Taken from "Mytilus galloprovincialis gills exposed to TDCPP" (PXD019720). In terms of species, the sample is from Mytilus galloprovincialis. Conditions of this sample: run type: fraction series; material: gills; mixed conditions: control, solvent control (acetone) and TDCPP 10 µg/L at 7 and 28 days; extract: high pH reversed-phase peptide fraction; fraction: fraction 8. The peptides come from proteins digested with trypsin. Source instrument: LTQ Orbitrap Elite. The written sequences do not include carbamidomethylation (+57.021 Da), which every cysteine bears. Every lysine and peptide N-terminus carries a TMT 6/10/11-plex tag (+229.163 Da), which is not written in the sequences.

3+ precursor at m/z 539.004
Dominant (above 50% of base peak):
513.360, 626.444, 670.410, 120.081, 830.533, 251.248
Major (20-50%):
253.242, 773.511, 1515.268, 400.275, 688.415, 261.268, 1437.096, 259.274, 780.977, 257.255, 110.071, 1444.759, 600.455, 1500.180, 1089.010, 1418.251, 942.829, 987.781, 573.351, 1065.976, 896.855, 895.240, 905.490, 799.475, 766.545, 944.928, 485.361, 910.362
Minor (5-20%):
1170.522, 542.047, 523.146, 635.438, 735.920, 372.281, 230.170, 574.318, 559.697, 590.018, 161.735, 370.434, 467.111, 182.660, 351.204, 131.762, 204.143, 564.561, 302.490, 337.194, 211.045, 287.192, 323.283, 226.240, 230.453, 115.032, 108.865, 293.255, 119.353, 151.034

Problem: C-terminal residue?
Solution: Lysine, written K.

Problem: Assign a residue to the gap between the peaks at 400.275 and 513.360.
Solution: The observed gap, 113.085, agrees with the residue mass of leucine or isoleucine (L/I), 113.084.

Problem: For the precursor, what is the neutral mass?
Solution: 1613.990 Da, found by subtracting 1.00728 from the m/z and multiplying the difference by 3.

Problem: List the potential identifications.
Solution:
1. GLLLFGPPGTGK [99%]

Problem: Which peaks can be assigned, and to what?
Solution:
m/z 120.081: immonium F
m/z 230.170: cleaved tag
m/z 287.192: b1
m/z 372.281: a2
m/z 400.275: b2
m/z 485.361: a3
m/z 513.360: b3
m/z 573.351: y4-H2O
m/z 626.444: b4
m/z 670.410: y5-H2O
m/z 688.415: y5
m/z 773.511: b5
m/z 830.533: b6

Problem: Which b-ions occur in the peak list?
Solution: b1, b2, b3, b4, b5 and b6.

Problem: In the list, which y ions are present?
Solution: y5.

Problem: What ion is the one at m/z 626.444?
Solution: The m/z 626.444 peak is b4, meaning the first 4 residues (GLLL), charge 1+.

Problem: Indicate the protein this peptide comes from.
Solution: Fidgetin-like protein 1 (MGAL_10B041193, A0A8B6DK09), residues 441 to 452.